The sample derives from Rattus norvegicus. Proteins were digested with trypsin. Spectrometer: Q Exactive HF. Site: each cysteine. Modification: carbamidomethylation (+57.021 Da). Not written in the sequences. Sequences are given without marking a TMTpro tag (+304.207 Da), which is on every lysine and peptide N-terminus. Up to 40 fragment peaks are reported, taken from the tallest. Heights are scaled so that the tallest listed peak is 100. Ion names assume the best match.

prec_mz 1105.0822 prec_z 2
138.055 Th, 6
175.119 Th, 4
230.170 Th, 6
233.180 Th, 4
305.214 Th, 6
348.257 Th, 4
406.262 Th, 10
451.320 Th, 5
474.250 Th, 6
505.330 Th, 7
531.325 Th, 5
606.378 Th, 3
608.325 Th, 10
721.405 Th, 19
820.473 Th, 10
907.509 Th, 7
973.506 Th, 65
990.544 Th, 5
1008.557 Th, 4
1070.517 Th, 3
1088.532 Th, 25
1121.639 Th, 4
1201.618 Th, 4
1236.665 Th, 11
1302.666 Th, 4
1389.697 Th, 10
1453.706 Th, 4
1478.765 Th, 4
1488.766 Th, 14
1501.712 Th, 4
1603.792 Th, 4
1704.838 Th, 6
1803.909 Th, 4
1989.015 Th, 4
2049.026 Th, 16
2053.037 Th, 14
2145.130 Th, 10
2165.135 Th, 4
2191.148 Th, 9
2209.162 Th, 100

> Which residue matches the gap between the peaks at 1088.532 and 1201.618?
A residue mass of 113.084, that of leucine or isoleucine (L/I), matches the observed gap of 113.086.

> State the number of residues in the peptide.
Residue count: 19.

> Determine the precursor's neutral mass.
Subtract 1.00728 from the m/z and multiply the result by 2: 2208.150 Da.

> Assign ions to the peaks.
175.119  y1
531.325  y5
973.506  y10
1088.532  y11
1201.618  y12
1302.666  y13
1389.697  y14
1488.766  y15
1603.792  y16
1704.838  y17
1803.909  y18
406.262  b1
505.330  b2
606.378  b3
721.405  b4
820.473  b5
907.509  b6
1008.557  b7
1121.639  b8
1236.665  b9
1478.765  b12
1070.517  y11-18
990.544  b7-18
2209.162  p
305.214  whole tag

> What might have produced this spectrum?
1) TVTDVSTIDGNAAELVSGR [secure, 99%]

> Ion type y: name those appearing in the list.
y1, y5, y10, y11, y12, y13, y14, y15, y16, y17 and y18.